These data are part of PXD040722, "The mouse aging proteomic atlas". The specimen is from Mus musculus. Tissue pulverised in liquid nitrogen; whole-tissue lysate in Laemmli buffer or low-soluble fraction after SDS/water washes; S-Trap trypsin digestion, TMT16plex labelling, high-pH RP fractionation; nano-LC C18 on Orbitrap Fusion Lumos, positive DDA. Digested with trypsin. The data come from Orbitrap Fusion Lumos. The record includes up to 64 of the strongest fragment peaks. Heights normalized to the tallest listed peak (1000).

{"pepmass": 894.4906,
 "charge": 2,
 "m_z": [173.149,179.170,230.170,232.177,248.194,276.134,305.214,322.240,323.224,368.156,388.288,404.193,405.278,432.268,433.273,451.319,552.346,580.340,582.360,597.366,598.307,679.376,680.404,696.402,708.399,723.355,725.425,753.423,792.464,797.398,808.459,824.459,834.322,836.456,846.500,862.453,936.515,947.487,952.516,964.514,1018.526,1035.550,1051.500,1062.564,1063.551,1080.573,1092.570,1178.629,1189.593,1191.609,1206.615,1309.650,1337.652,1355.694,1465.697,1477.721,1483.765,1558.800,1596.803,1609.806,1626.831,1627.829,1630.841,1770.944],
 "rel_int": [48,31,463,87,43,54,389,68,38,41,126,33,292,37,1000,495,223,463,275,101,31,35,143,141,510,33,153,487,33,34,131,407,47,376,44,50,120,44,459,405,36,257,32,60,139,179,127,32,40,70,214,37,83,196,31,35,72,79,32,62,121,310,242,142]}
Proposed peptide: (tmtpro)-QFQQGAAGNMK(tmtpro) [almost certain]
Mods: a TMTpro tag on the N-terminus and a TMTpro tag on K11 | Molecular formula: C65[13C]14H128N18[15N]4O22S | Intensity explained: 74% | Bonds covered: 9 of 10
Annotation:
276.134 int(FQ)
305.214 whole tag
404.193 int(FQQ)
405.278 a_1
433.273 b_1
451.319 y_1
552.346 a_2
580.340 b_2
582.360 y_2
679.376 y_3-NH3
680.404 a_3
696.402 y_3
708.399 b_3
753.423 y_4
808.459 a_4
824.459 y_5
836.456 b_4
936.515 a_6
947.487 b_6-NH3
952.516 y_7
964.514 b_6
1018.526 b_7-NH3
1035.550 b_7
1063.551 y_8-NH3
1080.573 y_8
1092.570 b_8
1189.593 b_9-NH3
1191.609 y_9-NH3
1206.615 b_9
1337.652 b_10
1355.694 y_10